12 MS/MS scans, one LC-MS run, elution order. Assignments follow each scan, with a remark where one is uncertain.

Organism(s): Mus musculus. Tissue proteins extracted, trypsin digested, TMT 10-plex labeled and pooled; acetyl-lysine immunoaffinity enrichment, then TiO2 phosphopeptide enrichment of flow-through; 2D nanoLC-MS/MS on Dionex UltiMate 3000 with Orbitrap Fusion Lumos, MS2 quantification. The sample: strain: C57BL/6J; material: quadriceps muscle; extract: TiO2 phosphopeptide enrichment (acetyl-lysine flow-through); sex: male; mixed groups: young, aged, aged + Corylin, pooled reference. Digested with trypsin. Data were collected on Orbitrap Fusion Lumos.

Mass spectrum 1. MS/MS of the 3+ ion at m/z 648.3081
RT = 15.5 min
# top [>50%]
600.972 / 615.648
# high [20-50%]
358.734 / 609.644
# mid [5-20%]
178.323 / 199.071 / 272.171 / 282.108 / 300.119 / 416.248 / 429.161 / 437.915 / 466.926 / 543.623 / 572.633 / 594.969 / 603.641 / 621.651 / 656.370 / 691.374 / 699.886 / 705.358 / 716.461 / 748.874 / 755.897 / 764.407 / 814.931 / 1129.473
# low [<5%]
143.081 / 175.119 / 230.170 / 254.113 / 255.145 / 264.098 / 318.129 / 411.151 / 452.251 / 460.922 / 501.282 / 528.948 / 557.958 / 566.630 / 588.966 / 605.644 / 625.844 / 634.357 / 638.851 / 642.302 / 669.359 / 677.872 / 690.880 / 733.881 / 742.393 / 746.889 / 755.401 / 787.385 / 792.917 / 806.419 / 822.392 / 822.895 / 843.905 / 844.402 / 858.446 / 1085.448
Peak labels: y1 = 175.12, b2-H2O = 199.07, intact tag = 230.17, y2-NH3 = 255.15, y2 = 272.17, b3-H2O = 300.12, b3 = 318.13, y4^2 = 358.73, y5^2 = 416.25, b4-H2O = 429.16, y7-H3PO4^2 = 501.28, precursor-H3PO4^3 = 615.65, precursor-H2O^3 = 642.30, y10-H3PO4^2 = 656.37, y11-H3PO4^2 = 699.89, y10^2 = 705.36, y4 = 716.46, y11^2 = 748.87, y12-H3PO4^2 = 764.41, b13-H3PO4^2 = 787.39, y13-H3PO4^2 = 814.93, y14-H3PO4^2 = 858.45, b11-H3PO4 = 1129.47
Possible peptides: {"(+42.01)-SSTESPGRTS(+79.97)DK(+229.16)SPR": 0.60, "(+42.01)-SSTESPGRT(+79.97)SDK(+229.16)SPR": 0.35}
Source protein: Synaptophysin-like protein 2 (Sypl2, O89104)
Species: Mus musculus
Observed mass: 1941.902 Da

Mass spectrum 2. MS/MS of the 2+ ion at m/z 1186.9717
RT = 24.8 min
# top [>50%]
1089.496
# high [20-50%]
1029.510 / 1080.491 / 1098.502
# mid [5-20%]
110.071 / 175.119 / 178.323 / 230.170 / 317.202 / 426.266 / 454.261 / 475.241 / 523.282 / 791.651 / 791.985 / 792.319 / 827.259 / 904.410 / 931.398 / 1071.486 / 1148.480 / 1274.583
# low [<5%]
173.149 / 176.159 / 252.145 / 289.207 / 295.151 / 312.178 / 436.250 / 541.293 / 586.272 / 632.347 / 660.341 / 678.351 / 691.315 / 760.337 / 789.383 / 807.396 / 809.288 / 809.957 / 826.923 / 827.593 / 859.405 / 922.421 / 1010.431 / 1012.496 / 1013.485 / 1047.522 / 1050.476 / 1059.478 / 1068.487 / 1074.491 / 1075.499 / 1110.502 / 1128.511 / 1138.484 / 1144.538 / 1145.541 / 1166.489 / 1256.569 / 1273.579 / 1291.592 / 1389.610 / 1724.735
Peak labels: imm. H = 110.07, y1 = 175.12, intact tag = 230.17, a1 = 289.21, y2-NH3 = 295.15, y2 = 312.18, b1 = 317.20, a2 = 426.27, b2-H2O = 436.25, b2 = 454.26, y3 = 475.24, b3-H3PO4 = 523.28, y4-H2O = 586.27, b4-H3PO4 = 660.34, y5 = 691.32, y6-H3PO4 = 760.34, b5-H3PO4 = 789.38, y7-H3PO4 = 859.41, b6-H3PO4 = 904.41, y9-H3PO4 = 1029.51, y10-H3PO4 = 1144.54, y10-H3PO4 13C = 1145.54, b8-H3PO4 = 1148.48, y11-H3PO4 = 1273.58
Possible peptides: {"(+229.16)-SHS(+79.97)HEDEDGIVS(+79.97)SEYHR": 0.95, "(+229.16)-SHS(+79.97)HEDEDGIVSS(+79.97)EYHR": 0.05}
Precursor mass error: -0.9 ppm
Source protein: Histidine rich calcium binding protein (Hrc, G5E8J6)
Species: Mus musculus
Observed mass: 2371.929 Da

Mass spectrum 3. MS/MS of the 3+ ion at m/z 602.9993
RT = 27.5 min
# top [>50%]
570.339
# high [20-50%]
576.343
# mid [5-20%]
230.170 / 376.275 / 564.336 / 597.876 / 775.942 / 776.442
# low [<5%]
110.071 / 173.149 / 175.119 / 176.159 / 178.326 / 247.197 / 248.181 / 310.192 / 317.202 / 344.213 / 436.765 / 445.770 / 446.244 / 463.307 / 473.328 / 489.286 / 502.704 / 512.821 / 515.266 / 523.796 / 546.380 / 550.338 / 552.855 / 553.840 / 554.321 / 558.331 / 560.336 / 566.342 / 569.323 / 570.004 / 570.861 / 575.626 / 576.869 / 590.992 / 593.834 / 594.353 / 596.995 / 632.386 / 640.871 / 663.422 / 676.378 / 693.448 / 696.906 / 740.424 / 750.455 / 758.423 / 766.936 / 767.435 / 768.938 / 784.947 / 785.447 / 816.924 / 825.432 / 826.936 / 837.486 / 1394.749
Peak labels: intact tag = 230.17, b1 = 317.20, y1 = 376.28, b4-H3PO4^2 = 436.77, b2 = 446.24, y2 = 463.31, b3-H3PO4 = 515.27, b6-H3PO4^2 = 523.80, y3 = 550.34, precursor-H3PO4^3 = 570.34, precursor-H2O^3 = 597.00, y7^2 = 597.88, y8-H3PO4^2 = 632.39, y4 = 663.42, y9-H3PO4^2 = 696.91, y5 = 750.46, y6 = 837.49
Possible peptides: {"(+229.16)-SES(+79.97)K(+229.16)SSISSK(+229.16)": 0.99}
Precursor mass error: +0.9 ppm
Source protein: Junctophilin-1 (Jph1, Q9ET80)
Species: Mus musculus
Observed mass: 1805.976 Da

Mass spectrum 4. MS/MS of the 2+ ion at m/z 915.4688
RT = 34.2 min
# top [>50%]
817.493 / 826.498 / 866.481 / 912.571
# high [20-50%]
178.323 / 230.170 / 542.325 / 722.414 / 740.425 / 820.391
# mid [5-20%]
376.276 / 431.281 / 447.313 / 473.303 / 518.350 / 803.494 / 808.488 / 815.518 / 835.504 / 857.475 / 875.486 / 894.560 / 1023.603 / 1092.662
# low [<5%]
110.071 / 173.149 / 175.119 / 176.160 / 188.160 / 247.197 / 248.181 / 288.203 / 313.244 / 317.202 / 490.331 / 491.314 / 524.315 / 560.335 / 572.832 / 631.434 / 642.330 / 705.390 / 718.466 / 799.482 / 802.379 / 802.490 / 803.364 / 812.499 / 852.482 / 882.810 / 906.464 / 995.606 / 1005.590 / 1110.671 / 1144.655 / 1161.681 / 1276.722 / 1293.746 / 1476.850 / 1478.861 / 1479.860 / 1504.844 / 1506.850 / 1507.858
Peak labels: intact tag = 230.17, b1 = 317.20, y1 = 376.28, y2 = 447.31, b2 = 473.30, y3 = 518.35, b3-H3PO4 = 542.33, y4 = 631.43, y5 = 718.47, y6 = 815.52, b5-H3PO4 = 820.39, precursor-H3PO4^2 = 866.48, y7-H2O = 894.56, precursor-H2O^2 = 906.46, y7 = 912.57, y8-H3PO4 = 995.61, y9-H3PO4 = 1092.66
Possible peptides: {"(+229.16)-SRS(+79.97)PT(+79.97)PPSIAAK(+229.16)": 0.99}
Precursor mass error: -1.3 ppm
Source protein: Titin (Ttn, A2ASS6)
Species: Mus musculus
Observed mass: 1828.923 Da

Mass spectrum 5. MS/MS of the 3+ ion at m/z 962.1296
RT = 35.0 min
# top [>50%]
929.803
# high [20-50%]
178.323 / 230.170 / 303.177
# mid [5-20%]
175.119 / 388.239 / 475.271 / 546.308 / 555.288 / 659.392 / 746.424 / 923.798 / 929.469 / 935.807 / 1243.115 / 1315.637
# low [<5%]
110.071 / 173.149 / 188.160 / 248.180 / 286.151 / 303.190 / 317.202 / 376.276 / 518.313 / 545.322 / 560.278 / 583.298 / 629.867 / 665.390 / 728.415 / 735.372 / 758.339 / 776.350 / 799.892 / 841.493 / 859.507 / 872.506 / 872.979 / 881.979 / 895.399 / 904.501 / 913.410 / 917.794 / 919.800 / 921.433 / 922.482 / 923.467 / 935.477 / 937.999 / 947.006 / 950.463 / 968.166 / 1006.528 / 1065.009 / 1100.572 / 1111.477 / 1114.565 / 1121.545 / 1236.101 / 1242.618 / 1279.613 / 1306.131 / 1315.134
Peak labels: imm. H = 110.07, y1 = 175.12, intact tag = 230.17, y2-NH3 = 286.15, y2 = 303.18, b1 = 317.20, b2 = 388.24, b3 = 475.27, a4 = 518.31, b4 = 546.31, y5 = 560.28, b5 = 659.39, b6-H2O = 728.42, b6 = 746.42, y7-H2O = 758.34, y7 = 776.35, b7-H2O = 841.49, b7 = 859.51, b14-H3PO4^2 = 872.98, y8-H2O = 895.40, y8 = 913.41, precursor-H3PO4^3 = 929.47, y10-H3PO4 = 1111.48, b21-H3PO4^2 = 1242.62
Possible peptides: {"(+229.16)-SASALSISGGEEK(+229.16)S(+79.97)EHSEAADQR": 0.80, "(+229.16)-SASALSIS(+79.97)GGEEK(+229.16)SEHSEAADQR": 0.15}
Observed mass: 2883.367 Da

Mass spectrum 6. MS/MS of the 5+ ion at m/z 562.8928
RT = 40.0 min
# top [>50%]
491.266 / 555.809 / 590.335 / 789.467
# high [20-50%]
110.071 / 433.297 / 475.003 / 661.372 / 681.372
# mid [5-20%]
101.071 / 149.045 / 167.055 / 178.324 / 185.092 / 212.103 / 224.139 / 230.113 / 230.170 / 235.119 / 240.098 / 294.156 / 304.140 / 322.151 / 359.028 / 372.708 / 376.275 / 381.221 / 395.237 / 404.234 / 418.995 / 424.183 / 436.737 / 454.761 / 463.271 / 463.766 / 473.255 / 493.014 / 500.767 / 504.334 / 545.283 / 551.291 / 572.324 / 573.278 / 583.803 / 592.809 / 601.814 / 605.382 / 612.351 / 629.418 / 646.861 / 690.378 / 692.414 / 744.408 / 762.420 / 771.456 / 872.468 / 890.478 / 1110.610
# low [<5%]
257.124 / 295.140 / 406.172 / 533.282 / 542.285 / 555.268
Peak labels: imm. Q = 101.07, imm. H = 110.07, int(PS) = 185.09, int(TQ-H2O) = 212.10, int(TQ) = 230.11, intact tag = 230.17, int(HP) = 235.12, int(QQ) = 257.12, int(PSH-H2O) = 304.14, int(PSH) = 322.15, y1 = 376.28, y6^2 = 395.24, b2 = 404.23, y2 = 433.30, y7-H2O^2 = 454.76, a3 = 463.27, y7^2 = 463.77, b3-H2O = 473.26, b3 = 491.27, y3 = 504.33, y9^2 = 555.81, b4-H2O = 572.32, b4 = 590.34, y4 = 605.38, y10^2 = 612.35, y11-H3PO4^2 = 646.86, b5 = 661.37, y12-H3PO4^2 = 690.38, y5 = 692.41, b6-H2O = 744.41, b6 = 762.42, y6-H2O = 771.46, y6 = 789.47, b7-H2O = 872.47, b7 = 890.48, y9 = 1110.61
Possible peptides: {"(+229.16)-SSSVATQQTTLSS(+79.97)IPSHPSTAGK(+229.16)": 0.50, "(+229.16)-SSSVATQQT(+79.97)TLSSIPSHPSTAGK(+229.16)": 0.25, "(+229.16)-SSSVATQQTTLS(+79.97)SIPSHPSTAGK(+229.16)": 0.10, "(+229.16)-SSSVATQQTT(+79.97)LSSIPSHPSTAGK(+229.16)": 0.05}
Observed mass: 2809.428 Da

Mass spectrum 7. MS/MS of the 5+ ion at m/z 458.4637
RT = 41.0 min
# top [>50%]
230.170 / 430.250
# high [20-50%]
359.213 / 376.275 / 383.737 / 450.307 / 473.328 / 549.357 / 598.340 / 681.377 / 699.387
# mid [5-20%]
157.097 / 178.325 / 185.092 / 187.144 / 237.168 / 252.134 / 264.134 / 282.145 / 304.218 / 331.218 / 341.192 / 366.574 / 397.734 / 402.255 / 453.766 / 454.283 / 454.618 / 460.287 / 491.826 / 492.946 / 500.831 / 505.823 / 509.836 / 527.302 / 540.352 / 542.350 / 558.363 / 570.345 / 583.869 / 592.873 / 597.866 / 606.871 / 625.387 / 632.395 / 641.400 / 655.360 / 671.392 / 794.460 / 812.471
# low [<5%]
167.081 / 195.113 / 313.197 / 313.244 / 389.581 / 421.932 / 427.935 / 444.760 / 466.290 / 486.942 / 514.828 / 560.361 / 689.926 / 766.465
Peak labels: int(PS-CO) = 157.10, int(PS-H2O) = 167.08, int(PS) = 185.09, int(PP) = 195.11, intact tag = 230.17, y2^2 = 237.17, int(PPS-H2O) = 264.13, int(PPS) = 282.15, a1 = 331.22, b1 = 359.21, y1 = 376.28, a2 = 402.26, b2 = 430.25, y4-H3PO4^2 = 450.31, y2 = 473.33, y9^3 = 492.95, y5-H3PO4^2 = 500.83, b3 = 527.30, y3-H3PO4 = 542.35, y6-H3PO4^2 = 549.36, a4 = 570.35, y7-H3PO4^2 = 592.87, b4 = 598.34, y8-H3PO4^2 = 641.40, a5 = 671.39, b5-H2O = 681.38, y9-H3PO4^2 = 689.93, b5 = 699.39, b6-H2O = 794.46, b6 = 812.47
Possible peptides: {"(+229.16)-EAPATLPPSPTK(+229.16)S(+79.97)PK(+229.16)": 0.85, "(+229.16)-EAPATLPPS(+79.97)PTK(+229.16)SPK(+229.16)": 0.05, "(+229.16)-EAPATLPPSPT(+79.97)K(+229.16)SPK(+229.16)": 0.05}
Precursor mass error: +1.0 ppm
Source protein: Nascent polypeptide-associated complex subunit alpha, muscle-specific form (Naca, P70670)
Species: Mus musculus
Observed mass: 2287.282 Da

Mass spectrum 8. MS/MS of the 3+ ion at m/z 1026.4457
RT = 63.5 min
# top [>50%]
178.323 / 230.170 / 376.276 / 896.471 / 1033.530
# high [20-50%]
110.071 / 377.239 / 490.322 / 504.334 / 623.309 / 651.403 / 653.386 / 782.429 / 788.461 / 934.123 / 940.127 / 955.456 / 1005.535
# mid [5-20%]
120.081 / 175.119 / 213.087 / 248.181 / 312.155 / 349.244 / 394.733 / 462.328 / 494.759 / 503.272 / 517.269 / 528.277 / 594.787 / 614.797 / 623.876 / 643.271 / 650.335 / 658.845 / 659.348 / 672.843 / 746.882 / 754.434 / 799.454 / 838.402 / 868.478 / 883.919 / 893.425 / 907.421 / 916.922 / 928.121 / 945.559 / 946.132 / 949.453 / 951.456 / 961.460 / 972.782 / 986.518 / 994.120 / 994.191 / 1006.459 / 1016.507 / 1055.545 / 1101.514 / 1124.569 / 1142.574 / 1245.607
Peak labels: imm. H = 110.07, imm. F = 120.08, int(PD) = 213.09, intact tag = 230.17, int(PDV) = 312.16, a1 = 349.24, y1 = 376.28, b1 = 377.24, y4^2 = 394.73, a2 = 462.33, b2 = 490.32, y2 = 504.33, b6^2 = 517.27, b8-NH3^2 = 614.80, b8^2 = 623.31, y3 = 651.40, b3 = 653.39, b9^2 = 672.84, a4 = 754.43, b4 = 782.43, y4 = 788.46, b12-H3PO4^2 = 838.40, a5 = 868.48, b5 = 896.47, a6 = 1005.54, b6-NH3 = 1016.51, b6 = 1033.53, b8 = 1245.61
Possible peptides: {"(+229.16)-FIYENHPDVFS(+79.97)DS(+79.97)SM(+15.99)DHFQK(+229.16)": 0.50, "(+229.16)-FIYENHPDVFS(+79.97)DSS(+79.97)M(+15.99)DHFQK(+229.16)": 0.45}
Source protein: Myozenin-1 (Myoz1, Q9JK37)
Species: Mus musculus
Observed mass: 3076.315 Da

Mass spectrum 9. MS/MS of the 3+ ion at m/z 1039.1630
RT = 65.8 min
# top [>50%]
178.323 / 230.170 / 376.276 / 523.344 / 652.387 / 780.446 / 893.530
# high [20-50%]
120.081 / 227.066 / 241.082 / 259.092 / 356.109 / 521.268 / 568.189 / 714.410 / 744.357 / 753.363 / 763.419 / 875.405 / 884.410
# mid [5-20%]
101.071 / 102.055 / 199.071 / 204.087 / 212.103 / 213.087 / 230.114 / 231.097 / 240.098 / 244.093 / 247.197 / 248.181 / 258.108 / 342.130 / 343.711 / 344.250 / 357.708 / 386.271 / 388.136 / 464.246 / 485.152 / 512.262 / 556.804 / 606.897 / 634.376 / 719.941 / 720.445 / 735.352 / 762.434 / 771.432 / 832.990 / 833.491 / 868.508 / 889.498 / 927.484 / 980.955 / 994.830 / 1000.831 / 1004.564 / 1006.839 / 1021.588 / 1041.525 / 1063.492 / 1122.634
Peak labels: imm. Q = 101.07, imm. E = 102.06, imm. F = 120.08, int(QT-H2O) = 212.10, int(QT) = 230.11, intact tag = 230.17, int(QE-H2O) = 240.10, int(DQ) = 244.09, int(QE) = 258.11, b5^2 = 357.71, y1 = 376.28, b1 = 386.27, b8-H3PO4^2 = 464.25, b9-H3PO4^2 = 521.27, y2 = 523.34, y3-H2O = 634.38, y3 = 652.39, b5 = 714.41, y4-H2O = 762.43, y4-NH3 = 763.42, b6 = 771.43, y4 = 780.45, y5 = 893.53, b8-H3PO4 = 927.48, y6-NH3 = 1004.56, y6 = 1021.59, b9-H3PO4 = 1041.53, y7 = 1122.63
Possible peptides: {"(+229.16)-RAGAEGSS(+79.97)NVFSMFDQTQIQEFK(+229.16)": 0.60, "(+229.16)-RAGAEGS(+79.97)SNVFSMFDQTQIQEFK(+229.16)": 0.25}
Source protein: Myosin regulatory light chain 11 (Myl11, P97457)
Species: Mus musculus
Observed mass: 3114.467 Da

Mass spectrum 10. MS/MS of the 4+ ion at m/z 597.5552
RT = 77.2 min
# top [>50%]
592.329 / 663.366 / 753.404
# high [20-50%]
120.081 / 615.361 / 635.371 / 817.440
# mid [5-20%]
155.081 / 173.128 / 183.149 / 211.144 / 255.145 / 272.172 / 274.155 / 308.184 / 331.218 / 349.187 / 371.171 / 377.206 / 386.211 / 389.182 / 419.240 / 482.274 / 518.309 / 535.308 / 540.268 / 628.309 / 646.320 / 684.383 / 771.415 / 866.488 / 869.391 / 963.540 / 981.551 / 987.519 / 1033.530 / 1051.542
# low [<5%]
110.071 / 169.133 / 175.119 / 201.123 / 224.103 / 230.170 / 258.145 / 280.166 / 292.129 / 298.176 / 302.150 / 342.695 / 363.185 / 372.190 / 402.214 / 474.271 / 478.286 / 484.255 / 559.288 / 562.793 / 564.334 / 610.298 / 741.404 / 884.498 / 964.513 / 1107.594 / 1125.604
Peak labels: imm. F = 120.08, int(PG) = 155.08, int(SL-CO) = 173.13, y1 = 175.12, int(PL-CO) = 183.15, int(SL) = 201.12, int(PL) = 211.14, intact tag = 230.17, y2-NH3 = 255.15, int(SLG) = 258.15, y2 = 272.17, int(SPL-H2O) = 280.17, int(GFS) = 292.13, int(SPL) = 298.18, int(PGF) = 302.15, y5^2 = 308.18, b1 = 331.22, y6-H3PO4^2 = 342.70, y7-H3PO4^2 = 386.21, int(PGFS) = 389.18, y3-NH3 = 402.21, y3 = 419.24, b2 = 478.29, y4 = 518.31, b3 = 535.31, y9^2 = 540.27, int(PGFSLG) = 559.29, a4 = 564.33, b4 = 592.33, y5 = 615.36, a5 = 635.37, b5 = 663.37, y6-H3PO4 = 684.38, y7-H3PO4 = 771.42, b7 = 817.44, y7 = 869.39, y8-H3PO4 = 884.50, b8 = 964.51, y9-H3PO4 = 981.55, b9-H2O = 1033.53, b9 = 1051.54, y11-H3PO4 = 1125.60
Possible peptides: {"(+229.16)-TFGGAPGFSLGSPLSS(+79.97)PVFPR": 0.99}
Precursor mass error: -0.4 ppm
Source protein: Desmin (Des, P31001)
Species: Mus musculus
Observed mass: 2386.192 Da

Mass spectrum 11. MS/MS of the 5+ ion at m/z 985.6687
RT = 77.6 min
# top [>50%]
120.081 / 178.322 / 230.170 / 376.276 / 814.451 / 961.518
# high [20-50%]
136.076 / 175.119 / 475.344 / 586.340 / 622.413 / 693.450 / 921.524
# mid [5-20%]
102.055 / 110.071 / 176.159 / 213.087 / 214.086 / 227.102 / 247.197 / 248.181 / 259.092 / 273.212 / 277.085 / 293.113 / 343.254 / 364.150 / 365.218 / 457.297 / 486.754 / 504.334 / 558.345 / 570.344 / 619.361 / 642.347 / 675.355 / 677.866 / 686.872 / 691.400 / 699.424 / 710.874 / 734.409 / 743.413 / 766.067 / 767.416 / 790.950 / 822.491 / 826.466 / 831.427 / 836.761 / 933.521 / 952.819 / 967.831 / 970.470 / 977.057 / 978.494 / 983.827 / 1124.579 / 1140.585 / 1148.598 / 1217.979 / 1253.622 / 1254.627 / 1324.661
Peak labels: imm. E = 102.06, imm. H = 110.07, imm. F = 120.08, imm. Y = 136.08, y1 = 175.12, intact tag = 230.17, b1 = 343.25, int(YEA) = 364.15, b2 = 457.30, y7^2 = 486.75, a3 = 558.35, int(PDK(+229.16)) = 570.34, b3 = 586.34, b4 = 699.42, b5 = 814.45, a6 = 933.52, b6 = 961.52, b7 = 1124.58, y9-H3PO4 = 1140.59, y17-H3PO4^2 = 1148.60, b8 = 1253.62, y19-H3PO4^2 = 1254.63, b9 = 1324.66
Possible peptides: {"(+229.16)-LNEIDFYEAFM(+15.99)EEPMTIPDK(+229.16)PNSEEEIVS(+79.97)FVEEHRR": 0.65, "(+229.16)-LNEIDFYEAFM(+15.99)EEPMTIPDK(+229.16)PNS(+79.97)EEEIVSFVEEHRR": 0.25}
Source protein: Calsequestrin-1 (Casq1, O09165)
Species: Mus musculus
Observed mass: 4923.307 Da

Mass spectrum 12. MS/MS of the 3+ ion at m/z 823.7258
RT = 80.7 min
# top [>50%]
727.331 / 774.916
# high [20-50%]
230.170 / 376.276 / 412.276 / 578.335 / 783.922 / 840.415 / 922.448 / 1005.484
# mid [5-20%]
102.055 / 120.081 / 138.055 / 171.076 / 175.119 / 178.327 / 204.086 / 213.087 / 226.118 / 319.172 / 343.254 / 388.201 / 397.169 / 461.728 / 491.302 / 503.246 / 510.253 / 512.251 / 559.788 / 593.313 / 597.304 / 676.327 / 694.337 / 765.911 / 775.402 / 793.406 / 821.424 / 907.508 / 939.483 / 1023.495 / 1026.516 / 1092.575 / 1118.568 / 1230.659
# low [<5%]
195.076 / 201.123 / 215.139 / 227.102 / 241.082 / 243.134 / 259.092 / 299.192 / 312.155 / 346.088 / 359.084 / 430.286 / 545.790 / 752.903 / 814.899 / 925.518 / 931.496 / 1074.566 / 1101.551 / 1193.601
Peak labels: imm. E = 102.06, int(TL) = 215.14, intact tag = 230.17, y1 = 376.28, b1 = 397.17, b2-H3PO4 = 412.28, y6-NH3^2 = 461.73, y2 = 491.30, b2 = 510.25, y3 = 578.34, b4-H2O = 676.33, b4 = 694.34, y4 = 727.33, b5-H2O = 775.40, b5 = 793.41, y5 = 840.42, b6 = 922.45, b7-H3PO4 = 925.52, y6 = 939.48, b7-H2O = 1005.48, b7 = 1023.50, y7 = 1026.52, b8-H2O = 1118.57, b9 = 1193.60
Possible peptides: {"(+229.16)-S(+79.97)LPSVETLGC(+45.99)TSVIC(+45.99)SDK(+229.16)": 0.99}
Precursor mass error: +3.1 ppm
Observed mass: 2468.156 Da